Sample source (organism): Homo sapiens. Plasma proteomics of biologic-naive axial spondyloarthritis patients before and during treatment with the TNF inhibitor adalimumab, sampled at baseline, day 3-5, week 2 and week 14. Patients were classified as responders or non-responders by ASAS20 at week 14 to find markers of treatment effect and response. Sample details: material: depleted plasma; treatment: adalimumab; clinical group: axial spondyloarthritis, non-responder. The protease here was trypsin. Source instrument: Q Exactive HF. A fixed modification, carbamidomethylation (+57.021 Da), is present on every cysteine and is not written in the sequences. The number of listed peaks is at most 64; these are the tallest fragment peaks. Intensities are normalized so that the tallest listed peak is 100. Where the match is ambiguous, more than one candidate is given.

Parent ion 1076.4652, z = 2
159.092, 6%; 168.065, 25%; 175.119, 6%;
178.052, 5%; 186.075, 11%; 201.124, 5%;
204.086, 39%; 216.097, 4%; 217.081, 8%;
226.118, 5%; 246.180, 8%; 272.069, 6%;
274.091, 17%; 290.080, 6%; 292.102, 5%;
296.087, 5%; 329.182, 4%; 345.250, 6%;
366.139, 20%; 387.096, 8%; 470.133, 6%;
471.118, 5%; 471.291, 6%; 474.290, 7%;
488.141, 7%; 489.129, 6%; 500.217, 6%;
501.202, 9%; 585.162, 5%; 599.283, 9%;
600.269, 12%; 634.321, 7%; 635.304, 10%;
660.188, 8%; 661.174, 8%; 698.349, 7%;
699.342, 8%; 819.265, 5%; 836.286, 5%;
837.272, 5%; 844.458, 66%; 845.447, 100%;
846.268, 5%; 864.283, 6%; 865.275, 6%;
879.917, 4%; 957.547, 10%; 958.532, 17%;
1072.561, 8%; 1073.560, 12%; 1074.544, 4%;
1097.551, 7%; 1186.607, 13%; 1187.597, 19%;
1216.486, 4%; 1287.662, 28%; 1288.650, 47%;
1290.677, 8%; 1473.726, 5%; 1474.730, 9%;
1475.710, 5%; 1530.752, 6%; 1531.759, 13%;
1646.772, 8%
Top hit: ECDTDGWTN(+0.98)DIPICEVVK
Estimated confidence: more likely than not, 80%
Close rivals: other - less likely, 20%
Observed mass: 2150.916 Da
Assigned peaks:
m/z 159.092: immonium W
m/z 246.180: y2
m/z 272.069: b2-H2O
m/z 290.080: b2
m/z 345.250: y3
m/z 387.096: b3-H2O
m/z 474.290: y4
m/z 488.141: b4-H2O
m/z 500.217: int PICE
m/z 599.283: int PICEV
m/z 634.321: y5
m/z 660.188: b6-H2O
m/z 698.349: int PICEVV
m/z 836.286: a7
m/z 844.458: y7
m/z 846.268: b7-H2O
m/z 864.283: b7
m/z 957.547: y8
m/z 1072.561: y9
m/z 1187.597: y10
m/z 1288.650: y11
m/z 1474.730: y12
m/z 1531.759: y13
m/z 1646.772: y14